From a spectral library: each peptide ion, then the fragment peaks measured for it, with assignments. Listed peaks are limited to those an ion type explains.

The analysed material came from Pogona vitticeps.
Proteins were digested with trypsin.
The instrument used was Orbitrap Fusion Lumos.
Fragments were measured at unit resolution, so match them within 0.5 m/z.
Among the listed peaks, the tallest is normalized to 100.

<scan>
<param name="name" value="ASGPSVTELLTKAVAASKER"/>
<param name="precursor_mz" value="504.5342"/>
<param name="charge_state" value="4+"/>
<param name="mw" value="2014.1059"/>
<ms2>
  <Peak mz="159.3" intensity="11" assignment="b2"/>
  <Peak mz="416.3" intensity="10" assignment="y8^2+"/>
  <Peak mz="429.8" intensity="8" assignment="y12^3+"/>
  <Peak mz="506.7" intensity="31" assignment="y14^3+"/>
  <Peak mz="519.4" intensity="9" assignment="y4"/>
  <Peak mz="530.7" intensity="14" assignment="y10^2+"/>
  <Peak mz="539.4" intensity="8" assignment="y15^3+"/>
  <Peak mz="568.7" intensity="31" assignment="y16^3+"/>
  <Peak mz="587.5" intensity="19" assignment="y11^2+"/>
  <Peak mz="590.5" intensity="12" assignment="y5"/>
  <Peak mz="600.7" intensity="32" assignment="b7 or y17^3+"/>
  <Peak mz="643.8" intensity="19" assignment="y12^2+"/>
  <Peak mz="661.5" intensity="20" assignment="y6"/>
  <Peak mz="708.7" intensity="25" assignment="y13^2+"/>
  <Peak mz="759.2" intensity="100" assignment="y14^2+"/>
  <Peak mz="808.7" intensity="27" assignment="y15^2+"/>
  <Peak mz="831.5" intensity="16" assignment="y8"/>
  <Peak mz="852.2" intensity="50" assignment="y16^2+"/>
  <Peak mz="1060.7" intensity="8" assignment="y10"/>
</ms2>
</scan>
Confidence in the match: 0.99

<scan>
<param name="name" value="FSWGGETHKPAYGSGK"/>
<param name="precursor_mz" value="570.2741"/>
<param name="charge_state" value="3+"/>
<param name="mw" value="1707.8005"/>
<ms2>
  <Peak mz="159.2" intensity="17" assignment="imm(W)"/>
  <Peak mz="207.3" intensity="20" assignment="a2"/>
  <Peak mz="235.3" intensity="10" assignment="b2"/>
  <Peak mz="348.3" intensity="5" assignment="y4"/>
  <Peak mz="492.5" intensity="6" assignment="y14^3+"/>
  <Peak mz="511.5" intensity="6" assignment="y5"/>
  <Peak mz="616.4" intensity="12" assignment="y12^2+"/>
  <Peak mz="644.9" intensity="38" assignment="y13^2+"/>
  <Peak mz="661.4" intensity="5" assignment="y7-18"/>
  <Peak mz="679.5" intensity="37" assignment="y7"/>
  <Peak mz="729.2" intensity="17" assignment="y14-18^2+"/>
  <Peak mz="738.2" intensity="100" assignment="y14^2+"/>
  <Peak mz="772.6" intensity="9" assignment="y15-18^2+"/>
  <Peak mz="781.7" intensity="72" assignment="y15^2+"/>
  <Peak mz="807.5" intensity="13" assignment="y8"/>
  <Peak mz="944.5" intensity="7" assignment="y9"/>
  <Peak mz="1045.6" intensity="5" assignment="y10"/>
  <Peak mz="1288.6" intensity="5" assignment="y13"/>
</ms2>
</scan>
Confidence in the match: 0.99

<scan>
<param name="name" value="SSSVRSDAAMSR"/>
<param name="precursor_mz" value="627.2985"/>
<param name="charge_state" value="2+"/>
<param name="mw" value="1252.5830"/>
<ms2>
  <Peak mz="175.2" intensity="14" assignment="y1 or b2"/>
  <Peak mz="245.2" intensity="11" assignment="y2-17"/>
  <Peak mz="376.3" intensity="5" assignment="y3-17"/>
  <Peak mz="464.4" intensity="6" assignment="y4"/>
  <Peak mz="517.3" intensity="10" assignment="b5"/>
  <Peak mz="535.3" intensity="63" assignment="y5"/>
  <Peak mz="587.3" intensity="7" assignment="b6-17"/>
  <Peak mz="618.6" intensity="100" assignment="parent-18^2+"/>
  <Peak mz="650.4" intensity="14" assignment="y6"/>
  <Peak mz="719.4" intensity="66" assignment="b7"/>
  <Peak mz="737.4" intensity="32" assignment="y7"/>
  <Peak mz="790.5" intensity="10" assignment="b8"/>
  <Peak mz="833.4" intensity="7" assignment="a9"/>
  <Peak mz="861.4" intensity="30" assignment="b9"/>
  <Peak mz="876.4" intensity="27" assignment="y8-17"/>
  <Peak mz="964.5" intensity="7" assignment="a10"/>
  <Peak mz="975.5" intensity="10" assignment="b10-17 or y9-17"/>
  <Peak mz="992.5" intensity="33" assignment="y9 or b10"/>
  <Peak mz="1051.5" intensity="6" assignment="a11"/>
  <Peak mz="1062.6" intensity="17" assignment="y10-17 or b11-17"/>
  <Peak mz="1079.5" intensity="25" assignment="y10 or b11"/>
</ms2>
</scan>
Confidence in the match: 0.99

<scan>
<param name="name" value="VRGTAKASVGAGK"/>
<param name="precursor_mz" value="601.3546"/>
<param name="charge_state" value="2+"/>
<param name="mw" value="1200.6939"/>
<ms2>
  <Peak mz="332.3" intensity="17" assignment="y4"/>
  <Peak mz="500.0" intensity="13" assignment="b11^2+"/>
  <Peak mz="518.3" intensity="16" assignment="y6"/>
  <Peak mz="592.2" intensity="100" assignment="parent-18^2+"/>
  <Peak mz="613.4" intensity="12" assignment="b6"/>
  <Peak mz="684.5" intensity="13" assignment="b7"/>
  <Peak mz="842.6" intensity="12" assignment="a9"/>
  <Peak mz="870.6" intensity="25" assignment="b9"/>
  <Peak mz="927.6" intensity="13" assignment="b10"/>
  <Peak mz="946.6" intensity="14" assignment="y11"/>
  <Peak mz="998.6" intensity="21" assignment="b11"/>
  <Peak mz="1055.7" intensity="13" assignment="b12"/>
</ms2>
</scan>
Confidence in the match: 0.99

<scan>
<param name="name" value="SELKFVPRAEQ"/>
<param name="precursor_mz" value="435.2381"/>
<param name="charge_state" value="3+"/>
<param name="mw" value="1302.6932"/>
<ms2>
  <Peak mz="217.3" intensity="25" assignment="b2"/>
  <Peak mz="300.9" intensity="9" assignment="y5^2+"/>
  <Peak mz="330.3" intensity="11" assignment="b3"/>
  <Peak mz="347.3" intensity="6" assignment="y3"/>
  <Peak mz="458.3" intensity="12" assignment="b4"/>
  <Peak mz="479.3" intensity="8" assignment="b8^2+ or y8-17^2+"/>
  <Peak mz="487.9" intensity="6" assignment="y8^2+"/>
  <Peak mz="503.4" intensity="6" assignment="y4"/>
  <Peak mz="570.5" intensity="6" assignment="b10-18^2+"/>
  <Peak mz="579.6" intensity="24" assignment="b10^2+"/>
  <Peak mz="582.4" intensity="13" assignment="y5-18"/>
  <Peak mz="583.4" intensity="49" assignment="y5-17"/>
  <Peak mz="600.4" intensity="100" assignment="y5"/>
  <Peak mz="605.4" intensity="43" assignment="b5"/>
  <Peak mz="682.4" intensity="6" assignment="y6-17"/>
  <Peak mz="699.4" intensity="6" assignment="y6"/>
  <Peak mz="704.4" intensity="8" assignment="b6"/>
  <Peak mz="828.5" intensity="7" assignment="y7-18"/>
  <Peak mz="829.5" intensity="20" assignment="y7-17"/>
  <Peak mz="846.5" intensity="21" assignment="y7"/>
</ms2>
</scan>
Confidence in the match: 0.99